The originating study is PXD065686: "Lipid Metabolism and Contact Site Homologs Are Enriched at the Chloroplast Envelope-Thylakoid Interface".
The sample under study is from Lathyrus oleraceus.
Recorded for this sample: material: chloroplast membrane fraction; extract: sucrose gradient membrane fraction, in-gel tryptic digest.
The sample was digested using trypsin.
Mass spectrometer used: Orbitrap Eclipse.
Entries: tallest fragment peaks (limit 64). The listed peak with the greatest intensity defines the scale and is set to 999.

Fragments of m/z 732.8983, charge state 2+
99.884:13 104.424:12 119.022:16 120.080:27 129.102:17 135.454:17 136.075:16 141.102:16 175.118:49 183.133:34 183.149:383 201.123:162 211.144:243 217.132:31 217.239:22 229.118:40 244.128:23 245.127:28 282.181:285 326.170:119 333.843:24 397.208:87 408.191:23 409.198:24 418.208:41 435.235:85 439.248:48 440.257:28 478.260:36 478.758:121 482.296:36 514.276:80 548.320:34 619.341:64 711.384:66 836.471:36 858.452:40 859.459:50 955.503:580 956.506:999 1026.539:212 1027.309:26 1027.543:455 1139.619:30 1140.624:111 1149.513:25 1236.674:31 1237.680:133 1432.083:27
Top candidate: DLPIAPFYLPYR (99%)
Calculated mass: 1463.7813 Da
Intensity explained: 38%
Bonds covered: 9 of 11
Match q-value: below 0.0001
Taxon: Pisum sativum
Precursor neutral mass: 1463.782 Da
Interpreted peaks: immonium F (120.080), immonium Y (136.075), y1 (175.118), a2 (201.123), b2 (229.118), int(PIA) (282.181), b3 (326.170), int(PFY) (408.191), y3-NH3 (418.208), y3 (435.235), b4 (439.248), y7++ (478.260), y4 (548.320), y5 (711.384), y6 (858.452), y7 (955.503), y8 (1026.539), y9 (1139.619), y10 (1236.674)